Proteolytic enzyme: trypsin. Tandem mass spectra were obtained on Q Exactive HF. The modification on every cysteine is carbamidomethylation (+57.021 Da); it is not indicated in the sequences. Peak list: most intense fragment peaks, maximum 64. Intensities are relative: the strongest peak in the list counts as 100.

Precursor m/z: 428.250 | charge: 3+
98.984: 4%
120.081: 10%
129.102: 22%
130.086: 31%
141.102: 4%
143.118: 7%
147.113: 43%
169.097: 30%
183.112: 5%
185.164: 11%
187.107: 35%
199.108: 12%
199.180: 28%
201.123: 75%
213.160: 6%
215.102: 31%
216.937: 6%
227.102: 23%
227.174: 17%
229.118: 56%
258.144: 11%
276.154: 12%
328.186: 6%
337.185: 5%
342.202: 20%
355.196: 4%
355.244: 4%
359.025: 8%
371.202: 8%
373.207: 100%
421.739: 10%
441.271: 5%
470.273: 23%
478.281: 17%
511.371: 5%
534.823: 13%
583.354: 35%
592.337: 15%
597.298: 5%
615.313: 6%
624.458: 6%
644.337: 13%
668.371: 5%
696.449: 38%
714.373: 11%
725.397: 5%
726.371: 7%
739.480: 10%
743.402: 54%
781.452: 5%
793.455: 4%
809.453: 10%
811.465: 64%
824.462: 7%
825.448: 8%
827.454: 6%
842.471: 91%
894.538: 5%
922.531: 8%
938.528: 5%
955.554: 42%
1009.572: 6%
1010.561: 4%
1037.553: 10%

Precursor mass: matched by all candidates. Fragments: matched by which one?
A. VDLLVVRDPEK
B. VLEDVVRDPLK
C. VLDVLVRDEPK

A, sequence VDLLVVRDPEK.

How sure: 99%
Fragment assignments: 147.113 -> y1 +K, 276.154 -> y2 +E, 373.207 -> y3 +P, 187.107 -> y3^2, 644.337 -> y5 +RD, 743.402 -> y6 +V, 842.471 -> y7 +V, 421.739 -> y7^2, 955.554 -> y8 +L, 478.281 -> y8^2, 534.823 -> y9^2 +L, 592.337 -> y10^2 +D, 215.102 -> b2 +VD, 328.186 -> b3 +L, 441.271 -> b4 +L, 129.102 -> y1-18, 130.086 -> y1-17, 258.144 -> y2-18, 355.196 -> y3-18, 725.397 -> y6-18, 726.371 -> y6-17, 824.462 -> y7-18, 825.448 -> y7-17, 938.528 -> y8-17, 185.164 -> int LV-28, 199.108 -> int PE-28, 199.180 -> int LL-28, 201.123 -> int DL-28, 213.160 -> int LV, 227.102 -> int PE, 227.174 -> int LL, 229.118 -> int DL, 342.202 -> int DLL, 355.244 -> int VVR, 371.202 -> int VRD, 470.273 -> int VVRD